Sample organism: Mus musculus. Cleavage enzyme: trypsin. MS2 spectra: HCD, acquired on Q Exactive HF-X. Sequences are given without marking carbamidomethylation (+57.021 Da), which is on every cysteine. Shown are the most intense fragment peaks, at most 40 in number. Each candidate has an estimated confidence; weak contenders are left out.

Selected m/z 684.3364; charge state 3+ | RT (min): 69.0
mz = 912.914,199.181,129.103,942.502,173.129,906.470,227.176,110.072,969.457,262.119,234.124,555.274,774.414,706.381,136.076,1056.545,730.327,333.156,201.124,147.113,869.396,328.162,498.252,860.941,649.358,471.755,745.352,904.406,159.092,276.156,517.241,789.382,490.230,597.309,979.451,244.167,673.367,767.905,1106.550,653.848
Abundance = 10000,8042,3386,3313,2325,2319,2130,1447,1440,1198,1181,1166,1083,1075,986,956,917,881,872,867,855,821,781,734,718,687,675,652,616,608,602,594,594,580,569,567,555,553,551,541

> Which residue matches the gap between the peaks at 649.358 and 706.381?
The match is glycine (G): gap 57.023, residue mass 57.021.

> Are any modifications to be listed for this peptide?
No, none to report.

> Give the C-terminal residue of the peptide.
Lysine (K)

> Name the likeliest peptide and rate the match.
1) IISCCRPASNWGPYLEK, 0.99

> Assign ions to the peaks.
  147.113 y1
  276.156 y2
  649.358 y5
  706.381 y6
  789.382 y13(2+)
  869.396 y14(2+)
  912.914 y15(2+)
  969.457 y16(2+)
  227.176 b2
  129.103 y1-H2O
  904.406 y15-NH3(2+)
  199.181 a2
  173.129 internal-IS-CO
  201.124 internal-IS
  136.076 imm(Y)
  159.092 imm(W)
Probable second peptide in the scan: SDKWIDIHNPATNEVVGR (3+, m/z 684.35): b4 517.241, y6 673.367, b6 745.352, y7 774.414, y9 942.502, y10 1056.545